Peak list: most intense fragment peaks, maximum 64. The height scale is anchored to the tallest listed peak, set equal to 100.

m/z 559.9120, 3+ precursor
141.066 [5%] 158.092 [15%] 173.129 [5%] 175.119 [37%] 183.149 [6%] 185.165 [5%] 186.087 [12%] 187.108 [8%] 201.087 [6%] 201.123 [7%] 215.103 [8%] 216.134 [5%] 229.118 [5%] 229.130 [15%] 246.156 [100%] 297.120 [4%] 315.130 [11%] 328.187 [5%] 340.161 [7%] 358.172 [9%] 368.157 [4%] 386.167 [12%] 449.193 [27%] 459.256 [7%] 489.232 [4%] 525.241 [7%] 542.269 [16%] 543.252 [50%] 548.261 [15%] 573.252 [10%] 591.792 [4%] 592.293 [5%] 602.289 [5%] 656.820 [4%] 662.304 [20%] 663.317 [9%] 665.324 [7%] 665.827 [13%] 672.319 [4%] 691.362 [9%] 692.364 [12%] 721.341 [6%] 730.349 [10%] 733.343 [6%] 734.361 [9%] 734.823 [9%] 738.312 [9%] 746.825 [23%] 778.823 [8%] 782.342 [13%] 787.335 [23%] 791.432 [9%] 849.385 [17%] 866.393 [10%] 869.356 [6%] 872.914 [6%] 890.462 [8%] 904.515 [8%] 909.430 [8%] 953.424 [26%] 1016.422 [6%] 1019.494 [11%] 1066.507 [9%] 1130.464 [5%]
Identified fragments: y1 +R (175.119), y3 +C[Carbamidomethyl]N (449.193), y4 +V (548.261), y5 +N (662.304), y7 +GF (866.393), y8 +S (953.424), y9 +L (1066.507), y10++ +H (602.289), y12++ +C[Propionamide]D (746.825), y13++ +A (782.342), b2 +NA (186.087), b8 (869.356), b9 +F (1016.422), b10 +N (1130.464), y9-NH3++ (525.241), y12-NH3++ (738.312), a2 (158.092)
Candidate: NAC[Propionamide]DHLSGFNVC[Carbamidomethyl]NR
Estimated probability: 0.75
Precursor neutral mass: 1676.714 Da

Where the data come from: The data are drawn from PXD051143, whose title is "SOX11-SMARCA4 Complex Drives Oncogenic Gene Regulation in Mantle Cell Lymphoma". Biological source: Homo sapiens. The sample: strain: JVM2; material: nuclear protein extract; genotype: BioID2 only (control); treatment: doxycycline 0.1 ug/mL and biotin 50 uM; time: 24 h; extract: streptavidin pull-down of biotinylated proteins. Protein cleavage by trypsin. The instrument in this experiment was Orbitrap Fusion Lumos; ions were fragmented by HCD.